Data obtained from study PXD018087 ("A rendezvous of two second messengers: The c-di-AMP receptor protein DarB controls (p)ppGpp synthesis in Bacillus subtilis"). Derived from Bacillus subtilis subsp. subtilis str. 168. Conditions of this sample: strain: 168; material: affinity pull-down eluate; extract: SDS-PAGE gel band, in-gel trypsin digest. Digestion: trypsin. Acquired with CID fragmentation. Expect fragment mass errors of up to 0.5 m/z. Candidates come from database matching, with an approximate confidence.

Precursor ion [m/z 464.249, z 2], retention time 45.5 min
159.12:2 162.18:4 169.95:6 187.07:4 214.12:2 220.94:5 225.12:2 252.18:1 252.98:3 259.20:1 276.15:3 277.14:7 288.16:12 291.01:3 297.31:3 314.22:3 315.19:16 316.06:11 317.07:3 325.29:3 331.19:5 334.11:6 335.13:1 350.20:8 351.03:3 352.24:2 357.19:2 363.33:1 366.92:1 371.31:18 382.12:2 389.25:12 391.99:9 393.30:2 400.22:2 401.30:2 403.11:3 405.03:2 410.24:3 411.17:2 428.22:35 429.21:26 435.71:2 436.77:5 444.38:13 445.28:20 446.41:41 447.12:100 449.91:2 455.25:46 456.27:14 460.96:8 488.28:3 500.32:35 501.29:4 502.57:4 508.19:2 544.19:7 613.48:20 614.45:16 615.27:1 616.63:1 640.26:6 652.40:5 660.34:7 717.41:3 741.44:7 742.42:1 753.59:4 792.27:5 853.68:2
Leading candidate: GEQLPDLR
Match probability: 99%
Theoretical neutral mass: 926.4821 Da
Intensity explained: 33%
Bond coverage: 4 of 7
Source protein: Surfactin synthase subunit 1 (srfAA, P27206)
Protein's organism: Bacillus subtilis
Residues whose order the peaks leave open: G1-E2, P5-D6, L7-R8
Fragment matches: 159.12: a2, 187.07: b2, 288.16: y2, 315.19: b3, 371.31: y6^2+, 410.24: b4-18, 428.22: b4, 455.25: p-18^2+, 500.32: y4, 501.29: y4 isotope, 613.48: y5, 640.26: b6, 741.44: y6, 742.42: y6 isotope